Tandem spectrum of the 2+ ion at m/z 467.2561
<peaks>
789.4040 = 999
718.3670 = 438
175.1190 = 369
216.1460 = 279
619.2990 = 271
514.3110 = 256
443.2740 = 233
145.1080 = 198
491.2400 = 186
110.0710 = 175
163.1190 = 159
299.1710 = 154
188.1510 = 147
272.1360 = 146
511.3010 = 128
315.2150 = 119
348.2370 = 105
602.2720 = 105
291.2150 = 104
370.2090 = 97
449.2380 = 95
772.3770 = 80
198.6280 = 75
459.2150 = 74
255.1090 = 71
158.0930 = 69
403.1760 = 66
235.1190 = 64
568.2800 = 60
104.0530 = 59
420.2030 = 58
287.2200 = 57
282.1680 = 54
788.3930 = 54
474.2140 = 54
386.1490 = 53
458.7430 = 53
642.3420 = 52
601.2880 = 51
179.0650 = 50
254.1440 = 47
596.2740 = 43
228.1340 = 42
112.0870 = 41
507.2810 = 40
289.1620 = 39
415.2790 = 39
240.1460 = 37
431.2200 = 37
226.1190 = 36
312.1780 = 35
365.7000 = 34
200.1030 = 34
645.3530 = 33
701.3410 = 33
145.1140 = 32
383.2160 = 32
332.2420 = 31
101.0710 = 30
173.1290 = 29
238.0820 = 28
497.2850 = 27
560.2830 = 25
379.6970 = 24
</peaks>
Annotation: 718.3670 [y6] | 175.1190 [y1] | 216.1460 [b1] | 619.2990 [y5] | 514.3110 [b4] | 443.2740 [b3] | 145.1080 [cleaved tag] | 491.2400 [y4] | 299.1710 [VQA internal] | 188.1510 [a1] | 272.1360 [y2-NH3] | 315.2150 [b2] | 602.2720 [y5-NH3] | 158.0930 [y1-NH3] | 403.1760 [y3-NH3] | 104.0530 [imm M] | 420.2030 [y3] | 287.2200 [a2] | 474.2140 [y4-NH3] | 458.7430 [precursor-NH3^2] | 228.1340 [VQ internal] | 112.0870 [imm R-NH3] | 289.1620 [y2] | 415.2790 [a3] | 200.1030 [QA internal] | 645.3530 [b5] | 701.3410 [y6-NH3] | 101.0710 [imm Q] | 497.2850 [b4-NH3]
What it could be: {"[+144.1021]-AVQAMNR": "99%"}
Mods: an iTRAQ 4-plex tag on the N-terminus
Elemental formula: C35[13C]3H68N13[15N]O11S
Calculated monoisotopic mass: 932.4984 Da
Mass error: -0.8 ppm
Bond coverage: 6 of 6
Species: Mus musculus
Observed mass: 932.498 Da
Residues whose order the peaks leave open: none

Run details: Taxonomy: Mus musculus. Sample conditions: material: sperm; itraq mix: Cmtm4 knockout and wild type. enzyme=trypsin. The instrument used was Q Exactive.